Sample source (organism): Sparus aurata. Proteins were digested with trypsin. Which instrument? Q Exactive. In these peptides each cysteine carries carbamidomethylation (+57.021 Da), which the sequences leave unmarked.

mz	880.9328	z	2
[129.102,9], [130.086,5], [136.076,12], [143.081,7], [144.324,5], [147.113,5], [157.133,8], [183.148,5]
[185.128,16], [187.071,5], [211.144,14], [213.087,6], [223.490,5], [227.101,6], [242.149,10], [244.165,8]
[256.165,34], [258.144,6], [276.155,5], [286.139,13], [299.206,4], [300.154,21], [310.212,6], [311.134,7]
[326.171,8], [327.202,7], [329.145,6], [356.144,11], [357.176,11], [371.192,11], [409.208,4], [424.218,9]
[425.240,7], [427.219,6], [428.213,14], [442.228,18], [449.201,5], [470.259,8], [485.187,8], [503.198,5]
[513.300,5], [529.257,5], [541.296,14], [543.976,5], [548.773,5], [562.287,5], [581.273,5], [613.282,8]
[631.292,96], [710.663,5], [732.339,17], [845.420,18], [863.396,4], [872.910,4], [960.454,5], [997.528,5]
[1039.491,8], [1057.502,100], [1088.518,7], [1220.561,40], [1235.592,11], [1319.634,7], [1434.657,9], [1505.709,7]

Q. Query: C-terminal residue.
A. Lysine, written K.

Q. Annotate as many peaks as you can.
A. 147.113 is y1 +K; 276.155 is y2 +E; 631.292 is y5 +PEE; 732.339 is y6 +T; 845.420 is y7 +L; 960.454 is y8 +D; 1057.502 is y9 +P; 529.257 is y9^2; 1220.561 is y10 +Y; 1319.634 is y11 +V; 1434.657 is y12 +D; 1505.709 is y13 +A; 143.081 is b2 +AA; 256.165 is b3 +L; 327.202 is b4 +A; 442.228 is b5 +D; 541.296 is b6 +V; 129.102 is y1-18; 130.086 is y1-17; 258.144 is y2-18; 613.282 is y5-18; 1039.491 is y9-18; 424.218 is b5-18; 299.206 is a4; 513.300 is a6; 157.133 is internal AL-28; 185.128 is internal AL; 187.071 is internal AD; 213.087 is internal PD; 227.101 is internal PE; 286.139 is internal ADV; 300.154 is internal LAD; 326.171 is internal PDL; 356.144 is internal PEE; 371.192 is internal ALAD; 427.219 is internal PDLT; 449.201 is internal ADVY; 485.187 is internal PEEE; 136.076 is immonium Y

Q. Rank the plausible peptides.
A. AALADVYPDLTPEEEK (confident)

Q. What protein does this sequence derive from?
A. 5'-3' exoribonuclease (XRN2, A0A671WZZ8), residues 672 to 687.

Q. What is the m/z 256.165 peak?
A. m/z 256.165 represents b3, namely the first 3 residues (AAL), charge 1+.

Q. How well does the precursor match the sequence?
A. The error is -0.3 ppm relative to the theoretical m/z of 880.9331.